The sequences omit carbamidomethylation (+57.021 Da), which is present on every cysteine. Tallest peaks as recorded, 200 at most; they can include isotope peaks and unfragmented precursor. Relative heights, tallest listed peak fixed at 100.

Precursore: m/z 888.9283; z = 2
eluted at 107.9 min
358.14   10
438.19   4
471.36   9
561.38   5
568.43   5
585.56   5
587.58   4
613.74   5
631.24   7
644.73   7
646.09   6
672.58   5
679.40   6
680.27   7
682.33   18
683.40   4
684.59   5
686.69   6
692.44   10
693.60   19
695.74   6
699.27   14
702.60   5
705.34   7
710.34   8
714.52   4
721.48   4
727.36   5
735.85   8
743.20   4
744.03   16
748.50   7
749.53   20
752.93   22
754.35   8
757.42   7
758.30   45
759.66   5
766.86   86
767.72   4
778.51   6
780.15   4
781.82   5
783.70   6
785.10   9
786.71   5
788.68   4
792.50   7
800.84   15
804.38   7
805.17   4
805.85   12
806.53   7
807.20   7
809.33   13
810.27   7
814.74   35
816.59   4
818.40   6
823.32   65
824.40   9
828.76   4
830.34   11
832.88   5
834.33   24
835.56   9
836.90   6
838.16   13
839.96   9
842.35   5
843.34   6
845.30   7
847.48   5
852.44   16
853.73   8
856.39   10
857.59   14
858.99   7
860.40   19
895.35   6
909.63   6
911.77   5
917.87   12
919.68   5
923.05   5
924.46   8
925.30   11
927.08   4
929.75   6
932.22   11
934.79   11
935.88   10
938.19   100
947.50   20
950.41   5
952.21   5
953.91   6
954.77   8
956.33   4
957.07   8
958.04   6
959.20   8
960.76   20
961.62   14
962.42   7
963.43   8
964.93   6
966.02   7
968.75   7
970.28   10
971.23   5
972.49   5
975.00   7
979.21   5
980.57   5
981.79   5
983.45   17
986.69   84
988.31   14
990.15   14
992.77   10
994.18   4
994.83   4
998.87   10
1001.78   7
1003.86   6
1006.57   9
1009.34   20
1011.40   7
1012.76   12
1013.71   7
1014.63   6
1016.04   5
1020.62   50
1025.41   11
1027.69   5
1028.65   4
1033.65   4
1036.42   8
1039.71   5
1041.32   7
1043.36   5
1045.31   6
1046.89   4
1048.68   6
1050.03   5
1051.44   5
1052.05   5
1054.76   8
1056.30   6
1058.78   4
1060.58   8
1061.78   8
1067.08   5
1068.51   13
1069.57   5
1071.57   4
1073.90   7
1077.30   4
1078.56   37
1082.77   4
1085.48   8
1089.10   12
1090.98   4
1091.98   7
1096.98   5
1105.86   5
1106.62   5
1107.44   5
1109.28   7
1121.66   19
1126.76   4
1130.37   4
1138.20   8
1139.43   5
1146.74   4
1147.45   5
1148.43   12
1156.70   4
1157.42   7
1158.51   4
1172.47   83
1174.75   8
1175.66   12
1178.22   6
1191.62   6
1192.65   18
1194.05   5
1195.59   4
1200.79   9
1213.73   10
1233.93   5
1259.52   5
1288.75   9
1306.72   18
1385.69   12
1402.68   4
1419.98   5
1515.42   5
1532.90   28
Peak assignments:
mz,ion
692.44,y(6)
852.44,y(7)
1078.56,y(9)
1192.65,y(10)
1306.72,y(11)
1532.90,y(13)
358.14,b(3)
471.36,b(4)
699.27,b(6)
1085.48,b(9)
1213.73,b(10)
1385.69,b(12)
823.32,b(14) 2+
1060.58,y(9)-H2O
1175.66,y(10)-NH3
568.43,b(5)-NH3
682.33,b(6)-NH3
1068.51,b(9)-NH3
1195.59,b(10)-H2O
766.86,y(13) 2+ or b(13) 2+
683.40,b(6)-NH3 M+1
1069.57,b(9)-NH3 M+1
Leading candidate: DEILNNPECKN[Deamidated]GFIL (95%)
PTMs: deamidation on N11 | Molecular formula: C77H121N19O27S | Monoisotopic mass: 1775.8400 Da | Precursor mass error: +1.2 ppm | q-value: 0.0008 | Protein: Adenylate kinase (adk1, P33075) | Protein positions: 73-87 | Order not fixed by the main ion series: D1-E2, P7-E8, N11-G12, F13-I14

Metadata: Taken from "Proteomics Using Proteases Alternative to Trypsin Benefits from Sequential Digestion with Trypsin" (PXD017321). The sample originates from Schizosaccharomyces pombe OY26. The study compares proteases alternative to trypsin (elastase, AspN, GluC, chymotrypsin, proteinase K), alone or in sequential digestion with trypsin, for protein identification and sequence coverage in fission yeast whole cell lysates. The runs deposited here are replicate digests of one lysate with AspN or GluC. Sample conditions: strain: oy26; material: whole cell lysate; extract: in-gel digest with AspN. The proteins were cleaved with Asp-N. Fragmentation: CID; instrument: LTQ Orbitrap Elite. Fragment masses are of low resolution, good to about 0.5 m/z.